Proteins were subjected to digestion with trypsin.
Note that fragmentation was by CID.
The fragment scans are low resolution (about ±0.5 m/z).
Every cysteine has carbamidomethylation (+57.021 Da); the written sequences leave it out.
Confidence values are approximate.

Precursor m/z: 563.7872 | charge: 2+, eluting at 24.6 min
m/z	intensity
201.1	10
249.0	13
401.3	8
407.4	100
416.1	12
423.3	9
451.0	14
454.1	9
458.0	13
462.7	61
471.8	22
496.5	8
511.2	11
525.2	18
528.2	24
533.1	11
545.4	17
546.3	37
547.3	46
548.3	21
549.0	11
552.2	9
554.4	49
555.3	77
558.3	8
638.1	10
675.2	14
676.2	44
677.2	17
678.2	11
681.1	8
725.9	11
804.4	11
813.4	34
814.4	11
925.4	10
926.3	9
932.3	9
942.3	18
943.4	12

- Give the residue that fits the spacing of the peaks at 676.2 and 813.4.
  Spacing 137.2 -> histidine (H), residue mass 137.1.

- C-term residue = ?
  Arginine, i.e. R.

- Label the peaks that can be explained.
  416.1 -> y3 +LQR, 547.3 -> y4 +M, 676.2 -> y5 +E, 813.4 -> y6 +H, 407.4 -> y6++, 942.3 -> y7 +E, 471.8 -> y7++, 528.2 -> y8++ +L, 451.0 -> b4, 925.4 -> y7-NH3, 462.7 -> y7-H2O++, 552.2 -> a5, 554.4 -> prec-H2O++, 548.3 -> y4 isotope, 677.2 -> y5 isotope, 814.4 -> y6 isotope, 943.4 -> y7 isotope

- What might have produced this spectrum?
  ALEHEMLQR (0.99)

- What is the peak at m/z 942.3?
  Ion: y7. m/z: 942.3. Corresponds to the last 7 residues (EHEMLQR), charge 1+.

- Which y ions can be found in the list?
  y3, y4, y5, y6, y7 and y8.

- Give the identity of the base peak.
  m/z: 407.4 | Ion: y6++ | Description: the last 6 residues (HEMLQR), charge 2+

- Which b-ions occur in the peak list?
  b4.